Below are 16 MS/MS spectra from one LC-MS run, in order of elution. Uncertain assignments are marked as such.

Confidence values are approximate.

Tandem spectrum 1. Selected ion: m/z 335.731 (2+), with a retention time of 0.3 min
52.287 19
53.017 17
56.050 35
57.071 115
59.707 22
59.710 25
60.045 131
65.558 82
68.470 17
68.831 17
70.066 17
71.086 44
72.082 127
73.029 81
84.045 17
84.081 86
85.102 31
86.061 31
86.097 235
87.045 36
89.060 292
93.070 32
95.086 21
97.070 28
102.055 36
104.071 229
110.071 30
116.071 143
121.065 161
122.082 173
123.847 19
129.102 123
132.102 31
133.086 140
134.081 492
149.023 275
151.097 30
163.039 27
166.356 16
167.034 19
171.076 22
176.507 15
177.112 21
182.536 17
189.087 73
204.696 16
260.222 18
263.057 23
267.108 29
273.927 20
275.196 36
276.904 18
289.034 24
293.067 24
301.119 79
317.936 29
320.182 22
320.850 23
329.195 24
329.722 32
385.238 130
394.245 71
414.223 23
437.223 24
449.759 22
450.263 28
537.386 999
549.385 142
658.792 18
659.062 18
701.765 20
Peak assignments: no assignments
Assignment: no peptide assigned

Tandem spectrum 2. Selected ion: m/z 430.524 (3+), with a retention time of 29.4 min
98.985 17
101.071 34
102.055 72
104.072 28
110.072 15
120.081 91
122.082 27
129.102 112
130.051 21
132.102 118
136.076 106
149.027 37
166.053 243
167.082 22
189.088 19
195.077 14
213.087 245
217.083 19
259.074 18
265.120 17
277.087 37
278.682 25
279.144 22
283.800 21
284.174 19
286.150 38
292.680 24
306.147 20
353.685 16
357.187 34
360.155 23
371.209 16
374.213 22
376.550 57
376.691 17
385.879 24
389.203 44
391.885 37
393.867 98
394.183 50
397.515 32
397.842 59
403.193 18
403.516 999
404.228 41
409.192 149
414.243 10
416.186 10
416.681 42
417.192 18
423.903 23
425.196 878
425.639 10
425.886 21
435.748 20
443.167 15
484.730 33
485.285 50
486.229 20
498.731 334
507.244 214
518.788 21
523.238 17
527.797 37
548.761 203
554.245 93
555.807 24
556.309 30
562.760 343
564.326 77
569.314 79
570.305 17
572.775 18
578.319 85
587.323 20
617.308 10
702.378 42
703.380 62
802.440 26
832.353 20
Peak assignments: 166.053 is y1, 425.196 is b6^2, 498.731 is b7^2, 562.760 is b8^2, 277.087 is y2-NH3, 832.353 is b6-NH3, 416.186 is b6-H2O^2, 416.681 is b6-NH3^2, 554.245 is b8-NH3^2, 265.120 is a2, 409.192 is parent-CH4SO^3, 101.071 is immonium Q, 102.055 is immonium E, 120.081 is immonium F, 136.076 is immonium Y
Assignment: YERREDFQM[Oxidation] (90%)
From protein: Dedicator of cytokinesis protein 2 (DOCK2, Q92608)
Residues whose order the peaks leave open: Y1-D6

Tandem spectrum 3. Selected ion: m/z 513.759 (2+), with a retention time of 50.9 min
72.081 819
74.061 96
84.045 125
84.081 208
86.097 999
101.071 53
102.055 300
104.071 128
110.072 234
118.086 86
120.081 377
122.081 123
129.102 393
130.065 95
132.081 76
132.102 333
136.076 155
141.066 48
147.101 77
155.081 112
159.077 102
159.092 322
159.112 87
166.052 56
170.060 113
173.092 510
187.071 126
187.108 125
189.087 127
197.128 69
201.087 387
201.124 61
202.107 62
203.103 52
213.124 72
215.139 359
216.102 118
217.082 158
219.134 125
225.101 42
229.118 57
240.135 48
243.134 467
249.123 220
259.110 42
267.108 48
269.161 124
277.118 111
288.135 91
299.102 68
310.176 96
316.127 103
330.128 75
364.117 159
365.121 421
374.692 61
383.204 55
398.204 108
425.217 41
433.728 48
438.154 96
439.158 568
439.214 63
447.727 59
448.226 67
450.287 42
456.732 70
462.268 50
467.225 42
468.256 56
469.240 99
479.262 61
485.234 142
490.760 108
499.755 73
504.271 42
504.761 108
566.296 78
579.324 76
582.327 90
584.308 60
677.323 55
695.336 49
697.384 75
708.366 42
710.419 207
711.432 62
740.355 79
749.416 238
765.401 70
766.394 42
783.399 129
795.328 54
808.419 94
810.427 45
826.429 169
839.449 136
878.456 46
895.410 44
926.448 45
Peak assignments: 132.102 is y1, 485.234 is y4, 584.308 is y5, 697.384 is y6, 826.429 is y7, 201.087 is b2, 330.128 is b3, 895.410 is b8, 243.134 is y2-H2O, 467.225 is y4-H2O, 566.296 is y5-H2O, 808.419 is y7-H2O, 469.240 is y8-H2O^2, 173.092 is a2, 479.262 is int(ELVH), 72.081 is immonium V, 84.045 is immonium E-H2O, 86.097 is immonium L/I, 102.055 is immonium E, 110.072 is immonium H
Assignment: AEELVHSEI (90%)
From protein: GATOR1 complex protein DEPDC5 (DEPDC5, O75140)
Residues whose order the peaks leave open: A1-E2, H6-E8

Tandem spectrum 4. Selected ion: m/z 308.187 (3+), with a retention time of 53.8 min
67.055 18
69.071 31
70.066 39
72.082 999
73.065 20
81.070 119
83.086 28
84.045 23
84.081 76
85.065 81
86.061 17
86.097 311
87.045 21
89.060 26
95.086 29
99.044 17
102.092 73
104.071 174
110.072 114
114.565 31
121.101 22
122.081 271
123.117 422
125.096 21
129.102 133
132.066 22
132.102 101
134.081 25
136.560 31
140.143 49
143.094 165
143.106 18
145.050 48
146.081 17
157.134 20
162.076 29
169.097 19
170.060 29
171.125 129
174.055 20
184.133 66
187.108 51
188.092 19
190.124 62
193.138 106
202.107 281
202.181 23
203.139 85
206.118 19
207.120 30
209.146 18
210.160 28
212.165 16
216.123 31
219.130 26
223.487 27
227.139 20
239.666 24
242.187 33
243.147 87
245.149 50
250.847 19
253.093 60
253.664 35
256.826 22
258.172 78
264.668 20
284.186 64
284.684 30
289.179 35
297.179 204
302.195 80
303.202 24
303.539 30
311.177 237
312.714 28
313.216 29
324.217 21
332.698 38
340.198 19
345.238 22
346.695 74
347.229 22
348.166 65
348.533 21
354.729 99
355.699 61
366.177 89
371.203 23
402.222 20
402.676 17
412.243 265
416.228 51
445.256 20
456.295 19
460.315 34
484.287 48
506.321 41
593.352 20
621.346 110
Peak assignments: no assignments
Assignment: unassigned

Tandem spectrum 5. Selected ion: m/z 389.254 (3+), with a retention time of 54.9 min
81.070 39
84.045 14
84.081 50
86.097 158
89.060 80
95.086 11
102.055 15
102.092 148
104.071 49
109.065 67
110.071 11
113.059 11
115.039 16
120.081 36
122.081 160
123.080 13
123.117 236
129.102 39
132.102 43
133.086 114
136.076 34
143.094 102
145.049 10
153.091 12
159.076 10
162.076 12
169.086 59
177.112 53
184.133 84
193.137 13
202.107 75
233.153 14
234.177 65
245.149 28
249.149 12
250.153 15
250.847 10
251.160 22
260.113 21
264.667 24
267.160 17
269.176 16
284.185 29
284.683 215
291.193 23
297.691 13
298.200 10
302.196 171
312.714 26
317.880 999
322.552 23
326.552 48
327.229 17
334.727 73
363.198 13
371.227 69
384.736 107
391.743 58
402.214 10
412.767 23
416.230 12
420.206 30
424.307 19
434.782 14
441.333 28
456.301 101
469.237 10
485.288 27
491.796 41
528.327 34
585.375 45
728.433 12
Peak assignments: no assignments
Assignment: unknown

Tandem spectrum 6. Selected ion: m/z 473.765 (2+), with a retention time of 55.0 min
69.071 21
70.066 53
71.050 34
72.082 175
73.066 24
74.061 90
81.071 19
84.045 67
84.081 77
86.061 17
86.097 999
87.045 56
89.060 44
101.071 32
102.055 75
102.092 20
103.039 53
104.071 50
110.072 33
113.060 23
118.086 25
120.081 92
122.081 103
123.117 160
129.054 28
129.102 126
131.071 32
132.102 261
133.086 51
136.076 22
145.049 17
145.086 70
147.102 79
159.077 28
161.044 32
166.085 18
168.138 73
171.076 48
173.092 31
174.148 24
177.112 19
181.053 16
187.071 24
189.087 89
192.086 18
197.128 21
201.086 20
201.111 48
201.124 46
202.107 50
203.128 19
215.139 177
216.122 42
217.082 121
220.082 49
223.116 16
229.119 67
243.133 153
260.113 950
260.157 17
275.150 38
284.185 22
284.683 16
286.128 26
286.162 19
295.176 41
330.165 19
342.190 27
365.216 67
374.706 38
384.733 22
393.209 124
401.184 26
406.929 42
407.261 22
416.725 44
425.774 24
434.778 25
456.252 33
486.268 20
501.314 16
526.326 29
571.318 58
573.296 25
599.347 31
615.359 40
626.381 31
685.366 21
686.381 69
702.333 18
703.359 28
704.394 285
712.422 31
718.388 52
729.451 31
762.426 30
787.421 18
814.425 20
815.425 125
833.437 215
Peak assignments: 132.102 is y1, 704.394 is y6, 833.437 is y7, 243.133 is b2, 330.165 is b3, 486.268 is b4, 599.347 is b5, 686.381 is b6, 815.425 is b7, 215.139 is a2, 84.045 is immonium E-H2O, 86.097 is immonium L/I, 102.055 is immonium E
Assignment: LESRISEL (75%) / IESRLSEL (15%) / LERSLSEL (5%)

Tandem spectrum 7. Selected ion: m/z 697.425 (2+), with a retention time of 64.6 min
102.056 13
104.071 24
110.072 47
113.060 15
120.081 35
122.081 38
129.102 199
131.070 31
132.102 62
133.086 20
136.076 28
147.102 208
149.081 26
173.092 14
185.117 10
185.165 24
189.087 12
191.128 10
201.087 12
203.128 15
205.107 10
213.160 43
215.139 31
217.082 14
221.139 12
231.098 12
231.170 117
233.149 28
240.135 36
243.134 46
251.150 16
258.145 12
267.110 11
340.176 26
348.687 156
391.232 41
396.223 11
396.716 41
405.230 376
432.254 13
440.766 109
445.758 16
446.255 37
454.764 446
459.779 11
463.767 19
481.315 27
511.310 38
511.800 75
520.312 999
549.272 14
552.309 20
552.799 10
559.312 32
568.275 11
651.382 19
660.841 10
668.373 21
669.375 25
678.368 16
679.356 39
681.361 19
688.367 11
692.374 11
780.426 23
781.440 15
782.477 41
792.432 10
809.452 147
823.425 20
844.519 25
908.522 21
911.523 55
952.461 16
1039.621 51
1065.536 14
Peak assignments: no assignments
Assignment: no confident match

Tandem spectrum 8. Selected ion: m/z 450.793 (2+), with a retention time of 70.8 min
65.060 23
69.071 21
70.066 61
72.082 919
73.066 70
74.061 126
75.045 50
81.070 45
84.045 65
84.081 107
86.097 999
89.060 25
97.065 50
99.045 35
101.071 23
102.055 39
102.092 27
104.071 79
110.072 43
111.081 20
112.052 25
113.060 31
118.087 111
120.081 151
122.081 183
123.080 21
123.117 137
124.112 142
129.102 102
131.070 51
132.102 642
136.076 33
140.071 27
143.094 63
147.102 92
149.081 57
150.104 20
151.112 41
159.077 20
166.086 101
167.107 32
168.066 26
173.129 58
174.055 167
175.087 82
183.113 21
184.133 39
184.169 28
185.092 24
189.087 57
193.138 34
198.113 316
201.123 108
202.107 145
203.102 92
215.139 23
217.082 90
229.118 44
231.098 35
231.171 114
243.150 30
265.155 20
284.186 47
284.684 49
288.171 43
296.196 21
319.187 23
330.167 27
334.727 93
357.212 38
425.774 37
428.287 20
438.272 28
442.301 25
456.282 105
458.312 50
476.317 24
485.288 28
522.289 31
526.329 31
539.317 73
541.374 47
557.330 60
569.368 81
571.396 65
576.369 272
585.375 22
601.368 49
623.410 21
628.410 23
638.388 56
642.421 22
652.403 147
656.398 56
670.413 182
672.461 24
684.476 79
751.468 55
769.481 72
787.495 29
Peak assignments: 132.102 is y1, 231.171 is y2, 672.461 is y6, 787.495 is y7, 229.118 is b2, 357.212 is b3, 456.282 is b4, 569.368 is b5, 670.413 is b6, 769.481 is b7, 438.272 is b4-H2O, 652.403 is b6-H2O, 751.468 is b7-H2O, 201.123 is a2, 428.287 is a4, 541.374 is a5, 642.421 is a6, 215.139 is int(IT), 442.301 is int(KVIT), 72.082 is immonium V, 74.061 is immonium T, 84.081 is immonium K-NH3, 86.097 is immonium L/I
Assignment: LDKVITVL (95%)
From protein: Maternal embryonic leucine zipper kinase (MELK, Q14680)
Residues whose order the peaks leave open: none

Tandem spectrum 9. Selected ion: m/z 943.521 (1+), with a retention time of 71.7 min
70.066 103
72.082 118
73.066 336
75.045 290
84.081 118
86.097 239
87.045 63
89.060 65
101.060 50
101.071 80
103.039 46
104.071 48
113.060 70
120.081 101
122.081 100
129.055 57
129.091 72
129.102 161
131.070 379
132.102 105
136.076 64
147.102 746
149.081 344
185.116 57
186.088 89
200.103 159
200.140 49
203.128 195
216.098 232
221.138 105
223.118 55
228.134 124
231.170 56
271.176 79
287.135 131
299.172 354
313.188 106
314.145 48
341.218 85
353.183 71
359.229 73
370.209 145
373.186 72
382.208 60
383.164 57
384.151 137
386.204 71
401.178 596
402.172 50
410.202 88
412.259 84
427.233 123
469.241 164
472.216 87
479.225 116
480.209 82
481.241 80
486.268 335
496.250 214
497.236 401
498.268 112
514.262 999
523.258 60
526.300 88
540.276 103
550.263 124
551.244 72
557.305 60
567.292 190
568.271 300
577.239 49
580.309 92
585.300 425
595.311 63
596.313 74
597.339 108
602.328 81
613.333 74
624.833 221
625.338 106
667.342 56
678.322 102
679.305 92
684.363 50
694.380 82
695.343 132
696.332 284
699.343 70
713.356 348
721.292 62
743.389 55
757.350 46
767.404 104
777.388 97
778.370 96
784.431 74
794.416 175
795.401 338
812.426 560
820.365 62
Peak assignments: 132.102 is y1, 231.170 is y2, 359.229 is y3, 216.098 is b2, 287.135 is b3, 401.178 is b4, 514.262 is b5, 585.300 is b6, 713.356 is b7, 812.426 is b8, 341.218 is y3-H2O, 412.259 is y4-H2O, 383.164 is b4-H2O, 384.151 is b4-NH3, 496.250 is b5-H2O, 497.236 is b5-NH3, 567.292 is b6-H2O, 568.271 is b6-NH3, 695.343 is b7-H2O, 696.332 is b7-NH3, 794.416 is b8-H2O, 795.401 is b8-NH3, 373.186 is a4, 486.268 is a5, 557.305 is a6, 784.431 is a8, 186.088 is int(AN), 200.103 is int(QA), 200.140 is int(NI-CO), 228.134 is int(NI), 299.172 is int(ANI), 313.188 is int(IAQ), 314.145 is int(QAN), 370.209 is int(ANIA), 427.233 is int(QANI), 72.082 is immonium V, 86.097 is immonium L/I, 101.071 is immonium Q
Assignment: SQANIAQVL (95%)
Residues whose order the peaks leave open: S1-Q2

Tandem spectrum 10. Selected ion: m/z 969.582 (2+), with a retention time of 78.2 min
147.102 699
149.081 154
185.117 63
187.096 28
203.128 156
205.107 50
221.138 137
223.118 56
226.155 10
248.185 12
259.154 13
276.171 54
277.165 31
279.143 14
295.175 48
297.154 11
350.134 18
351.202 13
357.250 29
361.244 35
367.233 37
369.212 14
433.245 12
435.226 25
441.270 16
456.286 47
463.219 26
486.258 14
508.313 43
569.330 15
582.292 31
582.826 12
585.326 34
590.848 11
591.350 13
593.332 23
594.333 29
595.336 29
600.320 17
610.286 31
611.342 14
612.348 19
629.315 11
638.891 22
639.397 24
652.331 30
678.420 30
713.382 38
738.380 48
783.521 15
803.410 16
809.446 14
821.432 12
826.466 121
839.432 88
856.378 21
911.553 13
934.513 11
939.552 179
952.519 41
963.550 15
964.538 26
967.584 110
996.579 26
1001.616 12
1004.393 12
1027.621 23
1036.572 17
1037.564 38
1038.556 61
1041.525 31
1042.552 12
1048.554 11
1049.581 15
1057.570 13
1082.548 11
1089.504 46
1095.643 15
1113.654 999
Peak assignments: no assignments
Assignment: no peptide assigned

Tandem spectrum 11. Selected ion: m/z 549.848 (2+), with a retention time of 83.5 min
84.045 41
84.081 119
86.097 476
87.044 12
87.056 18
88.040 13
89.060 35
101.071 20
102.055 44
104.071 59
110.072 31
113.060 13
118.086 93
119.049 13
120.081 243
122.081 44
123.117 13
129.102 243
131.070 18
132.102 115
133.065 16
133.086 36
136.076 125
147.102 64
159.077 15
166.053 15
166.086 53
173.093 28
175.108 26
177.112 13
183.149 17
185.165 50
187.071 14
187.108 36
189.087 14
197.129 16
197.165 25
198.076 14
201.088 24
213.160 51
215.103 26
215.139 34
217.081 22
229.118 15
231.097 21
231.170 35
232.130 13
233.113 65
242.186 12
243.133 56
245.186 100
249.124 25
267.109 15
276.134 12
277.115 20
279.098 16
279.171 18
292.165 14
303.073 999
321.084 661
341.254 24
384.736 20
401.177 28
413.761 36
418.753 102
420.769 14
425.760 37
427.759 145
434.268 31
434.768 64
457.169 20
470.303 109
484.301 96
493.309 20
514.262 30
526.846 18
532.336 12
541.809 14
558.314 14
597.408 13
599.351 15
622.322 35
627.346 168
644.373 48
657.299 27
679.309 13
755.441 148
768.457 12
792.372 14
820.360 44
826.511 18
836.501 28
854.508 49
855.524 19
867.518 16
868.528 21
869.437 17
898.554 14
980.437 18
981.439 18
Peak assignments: no assignments
Assignment: not identified

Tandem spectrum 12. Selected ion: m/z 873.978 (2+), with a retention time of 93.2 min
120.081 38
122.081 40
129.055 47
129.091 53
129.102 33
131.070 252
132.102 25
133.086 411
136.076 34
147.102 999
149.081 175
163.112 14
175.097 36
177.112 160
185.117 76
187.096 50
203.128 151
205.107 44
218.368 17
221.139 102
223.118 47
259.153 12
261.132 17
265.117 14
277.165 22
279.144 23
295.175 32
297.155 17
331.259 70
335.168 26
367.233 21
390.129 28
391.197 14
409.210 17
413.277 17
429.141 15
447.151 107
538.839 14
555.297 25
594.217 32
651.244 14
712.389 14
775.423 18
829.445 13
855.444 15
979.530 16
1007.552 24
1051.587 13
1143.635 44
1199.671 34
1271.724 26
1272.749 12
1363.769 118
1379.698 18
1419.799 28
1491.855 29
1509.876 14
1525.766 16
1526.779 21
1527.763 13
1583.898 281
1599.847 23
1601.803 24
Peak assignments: no assignments
Assignment: none found

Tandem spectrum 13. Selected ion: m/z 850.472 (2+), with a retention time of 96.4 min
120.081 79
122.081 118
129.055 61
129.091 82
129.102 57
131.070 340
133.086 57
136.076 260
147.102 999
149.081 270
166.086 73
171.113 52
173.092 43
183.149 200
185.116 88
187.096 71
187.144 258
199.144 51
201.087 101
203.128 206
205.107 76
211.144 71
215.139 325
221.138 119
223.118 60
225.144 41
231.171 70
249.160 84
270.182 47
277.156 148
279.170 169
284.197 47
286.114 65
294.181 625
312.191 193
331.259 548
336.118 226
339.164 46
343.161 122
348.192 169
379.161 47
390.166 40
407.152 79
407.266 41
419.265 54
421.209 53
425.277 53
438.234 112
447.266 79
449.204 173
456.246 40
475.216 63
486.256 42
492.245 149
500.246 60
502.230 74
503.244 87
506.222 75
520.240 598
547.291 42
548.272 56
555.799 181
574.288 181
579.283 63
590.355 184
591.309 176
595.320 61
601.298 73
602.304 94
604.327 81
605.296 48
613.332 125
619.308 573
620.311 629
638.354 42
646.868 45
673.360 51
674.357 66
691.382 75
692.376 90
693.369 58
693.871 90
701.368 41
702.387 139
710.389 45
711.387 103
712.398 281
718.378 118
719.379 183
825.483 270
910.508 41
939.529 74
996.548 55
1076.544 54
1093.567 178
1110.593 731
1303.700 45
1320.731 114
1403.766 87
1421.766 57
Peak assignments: no assignments
Assignment: none found

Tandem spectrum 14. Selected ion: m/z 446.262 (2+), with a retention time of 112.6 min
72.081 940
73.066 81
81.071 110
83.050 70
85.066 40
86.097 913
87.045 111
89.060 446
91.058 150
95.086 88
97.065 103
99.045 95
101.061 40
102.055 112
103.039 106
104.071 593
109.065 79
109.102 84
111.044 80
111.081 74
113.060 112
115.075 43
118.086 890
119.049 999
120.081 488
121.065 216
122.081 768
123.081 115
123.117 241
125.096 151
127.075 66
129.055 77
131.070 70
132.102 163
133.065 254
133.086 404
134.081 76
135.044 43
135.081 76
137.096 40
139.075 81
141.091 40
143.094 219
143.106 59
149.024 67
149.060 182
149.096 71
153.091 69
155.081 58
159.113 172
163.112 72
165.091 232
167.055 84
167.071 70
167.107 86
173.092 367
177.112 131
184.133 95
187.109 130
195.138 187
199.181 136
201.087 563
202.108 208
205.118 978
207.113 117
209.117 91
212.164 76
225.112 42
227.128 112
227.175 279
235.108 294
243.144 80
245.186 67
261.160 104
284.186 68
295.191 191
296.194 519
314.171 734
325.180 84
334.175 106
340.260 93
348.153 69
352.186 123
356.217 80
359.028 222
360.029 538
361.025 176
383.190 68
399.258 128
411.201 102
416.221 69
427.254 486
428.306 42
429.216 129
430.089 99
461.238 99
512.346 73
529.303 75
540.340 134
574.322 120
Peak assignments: 118.086 is y1, 205.118 is y2, 352.186 is y3, 201.087 is b2, 314.171 is b3, 427.254 is b4, 540.340 is b5, 187.109 is y2-H2O, 334.175 is y3-H2O, 173.092 is a2, 399.258 is a4, 512.346 is a5, 340.260 is int(LLI), 356.217 is int(ELL), 72.081 is immonium V, 86.097 is immonium L/I, 102.055 is immonium E, 120.081 is immonium F
Assignment: AELLIFSV (95%)
From protein: Reticulon-3 (RTN3, O95197)
Residues whose order the peaks leave open: A1-E2

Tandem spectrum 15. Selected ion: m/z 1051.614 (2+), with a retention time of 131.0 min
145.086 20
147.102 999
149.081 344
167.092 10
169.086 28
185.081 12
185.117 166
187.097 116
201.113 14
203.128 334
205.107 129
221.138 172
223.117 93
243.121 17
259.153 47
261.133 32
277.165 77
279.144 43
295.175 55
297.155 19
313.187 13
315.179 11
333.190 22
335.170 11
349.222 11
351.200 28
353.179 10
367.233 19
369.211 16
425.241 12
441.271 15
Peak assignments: no assignments
Assignment: unassigned

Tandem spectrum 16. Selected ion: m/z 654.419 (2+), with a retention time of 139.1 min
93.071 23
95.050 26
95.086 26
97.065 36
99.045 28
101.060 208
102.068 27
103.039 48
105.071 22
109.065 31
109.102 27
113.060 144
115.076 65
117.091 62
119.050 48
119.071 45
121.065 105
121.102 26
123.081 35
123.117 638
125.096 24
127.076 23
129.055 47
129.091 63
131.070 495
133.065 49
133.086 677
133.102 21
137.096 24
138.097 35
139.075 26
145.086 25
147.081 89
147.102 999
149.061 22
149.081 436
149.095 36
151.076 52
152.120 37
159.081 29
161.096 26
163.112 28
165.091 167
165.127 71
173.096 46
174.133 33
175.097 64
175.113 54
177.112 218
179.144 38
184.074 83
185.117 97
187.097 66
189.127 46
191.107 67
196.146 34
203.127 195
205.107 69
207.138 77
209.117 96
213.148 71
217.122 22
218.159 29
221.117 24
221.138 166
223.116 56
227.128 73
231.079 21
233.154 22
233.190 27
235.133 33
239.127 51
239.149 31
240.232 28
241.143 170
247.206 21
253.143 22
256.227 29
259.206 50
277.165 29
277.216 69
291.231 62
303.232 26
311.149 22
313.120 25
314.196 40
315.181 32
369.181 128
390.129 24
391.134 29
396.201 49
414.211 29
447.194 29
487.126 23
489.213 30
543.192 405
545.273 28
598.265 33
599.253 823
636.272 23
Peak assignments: no assignments
Assignment: not identified

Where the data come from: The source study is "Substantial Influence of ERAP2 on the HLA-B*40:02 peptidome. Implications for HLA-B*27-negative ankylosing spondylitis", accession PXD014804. The analysed material came from Homo sapiens. Sample details: strain: HMy2.C1R transfected with HLA-B*40:02; material: B lymphoblastoid cells; extract: HLA class I-bound peptides (W6/32 immunoaffinity, acid elution). No enzymatic digestion preceded the measurement of these peptides. Setup: Q Exactive, HCD.